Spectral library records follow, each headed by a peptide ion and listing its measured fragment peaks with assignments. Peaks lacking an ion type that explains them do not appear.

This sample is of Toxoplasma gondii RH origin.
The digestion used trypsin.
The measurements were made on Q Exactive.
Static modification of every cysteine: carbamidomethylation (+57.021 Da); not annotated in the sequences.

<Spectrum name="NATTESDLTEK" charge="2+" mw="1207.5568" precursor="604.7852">
<mz_array>102.055 129.103 130.086 147.112 158.092 169.061 175.107 185.091 186.087 203.102 231.098 258.144 269.123 270.108 276.155 287.134 370.170 377.203 452.714 490.286 503.238 595.779 692.345 803.373 821.385 904.425 922.435 1023.484</mz_array>
<intensity_array>4 3 8 11 84 7 3 11 69 10 4 3 8 11 4 17 8 20 4 17 12 23 52 10 48 4 100 98</intensity_array>
<ann>"immonium E" "y1-H2O" "y1-NH3" "y1" "a2" "b2-NH3" "internal TT-CO" "internal TT-H2O" "b2" "internal TT" "internal TE" "y2-H2O" "b3-H2O" "b3-NH3" "y2" "b3" "b4-H2O" "y3" "y8-H2O(2+)" "y4" "y9-H2O(2+)" "precursor-H2O(2+)" "y6" "y7-H2O" "y7" "y8-H2O" "y8" "y9"</ann>
</Spectrum>
Confidence: 0.99

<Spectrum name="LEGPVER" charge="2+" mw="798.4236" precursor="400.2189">
<mz_array>102.055 158.092 175.119 215.139 243.132 304.162 540.280 557.305 686.347</mz_array>
<intensity_array>9 4 37 56 20 7 6 100 28</intensity_array>
<ann>"immonium E" "y1-NH3" "y1" "a2" "b2" "y2" "y5-NH3" "y5" "y6"</ann>
</Spectrum>
Confidence: 0.95

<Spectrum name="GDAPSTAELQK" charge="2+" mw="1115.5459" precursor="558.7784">
<mz_array>101.071 102.055 129.102 130.086 141.102 147.113 157.097 159.076 169.097 173.056 185.092 187.071 216.097 244.093 258.142 268.130 275.170 286.139 336.190 353.182 371.193 388.254 428.233 437.237 472.756 486.218 517.298 588.334 599.305 689.384 776.414 873.466</mz_array>
<intensity_array>8 7 8 4 5 10 7 9 4 12 11 9 5 11 4 3 6 3 4 16 4 7 5 100 9 5 7 11 5 19 42 37</intensity_array>
<ann>"immonium Q" "immonium E" "y1-H2O" "y1-NH3" "internal AP-CO" "y1" "internal PS-CO" "internal DA-CO" "internal AP" "b2" "internal PS" "internal DA" "a3" "b3" "y2-NH3" "internal PST-H2O" "y2" "internal PST" "y6-H2O(2+)" "internal ELQ-H2O" "internal ELQ" "y3" "y8-H2O(2+)" "y8(2+)" "y9(2+)" "internal PSTAE" "y4" "y5" "internal PSTAEL" "y6" "y7" "y8"</ann>
</Spectrum>
Confidence: 0.99

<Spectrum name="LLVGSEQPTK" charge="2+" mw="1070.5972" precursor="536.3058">
<mz_array>102.055 129.102 130.086 147.113 157.098 185.165 199.181 213.160 227.175 326.245 327.204 345.213 414.214 423.223 455.262 456.248 473.275 689.346 728.358 746.367 827.422 845.435 958.523</mz_array>
<intensity_array>10 23 6 11 5 8 100 3 67 4 4 35 6 5 3 4 6 11 4 68 4 93 7</intensity_array>
<ann>"immonium E" "y1-H2O" "y1-NH3" "y1" "internal VG" "internal LV-CO" "a2" "internal LV" "b2" "b3" "y3-H2O" "y3" "y8-H2O(2+)" "y8(2+)" "y4-H2O" "y4-NH3" "y4" "y6" "y7-H2O" "y7" "y8-H2O" "y8" "y9"</ann>
</Spectrum>
Confidence: 0.99